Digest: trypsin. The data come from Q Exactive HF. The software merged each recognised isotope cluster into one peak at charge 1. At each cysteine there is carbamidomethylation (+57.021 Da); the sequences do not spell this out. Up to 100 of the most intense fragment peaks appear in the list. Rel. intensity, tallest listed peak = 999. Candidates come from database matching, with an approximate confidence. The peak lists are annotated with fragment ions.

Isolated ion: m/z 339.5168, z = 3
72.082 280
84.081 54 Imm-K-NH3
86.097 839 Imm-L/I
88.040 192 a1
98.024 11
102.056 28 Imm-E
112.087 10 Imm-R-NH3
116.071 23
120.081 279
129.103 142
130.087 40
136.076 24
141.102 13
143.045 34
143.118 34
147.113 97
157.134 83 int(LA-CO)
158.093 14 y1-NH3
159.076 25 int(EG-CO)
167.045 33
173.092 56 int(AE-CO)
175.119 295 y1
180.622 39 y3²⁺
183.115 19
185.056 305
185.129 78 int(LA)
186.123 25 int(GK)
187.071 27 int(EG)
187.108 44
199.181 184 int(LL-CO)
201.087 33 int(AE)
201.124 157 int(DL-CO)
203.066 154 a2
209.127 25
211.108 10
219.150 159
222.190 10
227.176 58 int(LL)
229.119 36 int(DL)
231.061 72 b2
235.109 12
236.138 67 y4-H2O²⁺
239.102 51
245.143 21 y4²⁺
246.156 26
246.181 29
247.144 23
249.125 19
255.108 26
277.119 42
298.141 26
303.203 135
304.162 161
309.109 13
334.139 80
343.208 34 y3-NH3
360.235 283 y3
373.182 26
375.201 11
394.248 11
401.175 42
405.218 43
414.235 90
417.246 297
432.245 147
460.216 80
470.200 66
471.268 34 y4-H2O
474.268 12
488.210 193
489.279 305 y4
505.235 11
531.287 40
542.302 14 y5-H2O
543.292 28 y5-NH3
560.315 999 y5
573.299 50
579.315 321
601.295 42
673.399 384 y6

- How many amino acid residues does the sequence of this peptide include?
  A total of 9 residues.

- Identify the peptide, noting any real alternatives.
  DDLLAEGKR (0.99)